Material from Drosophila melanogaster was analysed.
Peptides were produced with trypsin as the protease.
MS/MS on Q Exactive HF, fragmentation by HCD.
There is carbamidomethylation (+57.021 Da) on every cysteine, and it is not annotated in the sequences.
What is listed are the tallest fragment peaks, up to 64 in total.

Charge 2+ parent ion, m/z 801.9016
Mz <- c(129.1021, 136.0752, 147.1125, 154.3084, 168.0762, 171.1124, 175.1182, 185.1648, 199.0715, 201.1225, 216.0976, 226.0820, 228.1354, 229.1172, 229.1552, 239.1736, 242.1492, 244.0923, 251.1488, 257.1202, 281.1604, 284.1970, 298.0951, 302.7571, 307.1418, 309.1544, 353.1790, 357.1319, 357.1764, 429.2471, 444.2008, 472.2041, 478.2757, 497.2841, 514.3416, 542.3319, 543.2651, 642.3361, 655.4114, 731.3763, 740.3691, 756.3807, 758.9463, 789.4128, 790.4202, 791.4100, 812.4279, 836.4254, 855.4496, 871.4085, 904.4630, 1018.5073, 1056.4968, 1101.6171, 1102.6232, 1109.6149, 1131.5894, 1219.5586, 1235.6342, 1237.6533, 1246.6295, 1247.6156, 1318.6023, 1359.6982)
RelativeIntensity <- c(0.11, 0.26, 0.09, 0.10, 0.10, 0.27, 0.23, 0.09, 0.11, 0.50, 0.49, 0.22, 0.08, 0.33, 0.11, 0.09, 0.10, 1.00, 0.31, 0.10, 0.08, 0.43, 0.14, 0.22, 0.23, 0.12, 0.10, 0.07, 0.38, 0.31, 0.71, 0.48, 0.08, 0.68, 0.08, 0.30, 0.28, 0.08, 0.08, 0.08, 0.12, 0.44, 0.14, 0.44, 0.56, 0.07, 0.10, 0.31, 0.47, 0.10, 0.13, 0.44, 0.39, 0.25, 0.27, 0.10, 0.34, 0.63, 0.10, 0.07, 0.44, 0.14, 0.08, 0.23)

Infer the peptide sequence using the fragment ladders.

A neutral mass of 1601.789 Da follows from the precursor at m/z 801.9016 with charge 2+.

y series | from C-terminus | start H2O + H+ (19.018):
y1 147.1125: +128.0947 = K
y2 307.1418: +160.0293 = C(+57.02)
y3 444.2008: +137.0590 = H
y4 543.2651: +99.0643 = V
y5 642.3361: +99.0710 = V
y6 756.3807: +114.0446 = N
y7 855.4496: +99.0689 = V
y8 1018.5073: +163.0577 = Y
y9 1131.5894: +113.0821 = L/I
y10 1246.6295: +115.0401 = D
y11 1359.6982: +113.0687 = L/I
Interval from the last y ion to the full peptide (MH+): 243.10 = maybe D + Q, or E + N, or G + W; order not shown

b ladder (N-terminus first), start = proton (1.007):
b2 244.0923: +243.0850 = maybe D + Q, or E + N, or G + W; order not shown
b3 357.1764: +113.0841 = L/I
b4 472.2041: +115.0277 = D

Together the steps give <gap 243.0850>LDLYVNVVHCK, with each open stretch written as its mass. L stands for leucine or isoleucine, which have the same mass.

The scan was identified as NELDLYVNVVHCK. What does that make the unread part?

243.0850 = NE (calculated 243.086)
Peptide mass: 1601.787 Da (calculated).

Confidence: high, 99%
Fragment assignments: y(1)-H2O = 129.10; immonium Y = 136.08; y(1) = 147.11; int(LD-CO) = 201.12; a(2) = 216.10; b(2)-H2O = 226.08; int(LD) = 229.12; b(2) = 244.09; int(HC) = 298.10; y(2) = 307.14; b(3) = 357.18; y(3) = 444.20; b(4) = 472.20; y(4) = 543.27; y(5) = 642.34; y(6) = 756.38; y(7) = 855.45; y(8) = 1018.51; y(9) = 1131.59; y(10) = 1246.63; y(11) = 1359.70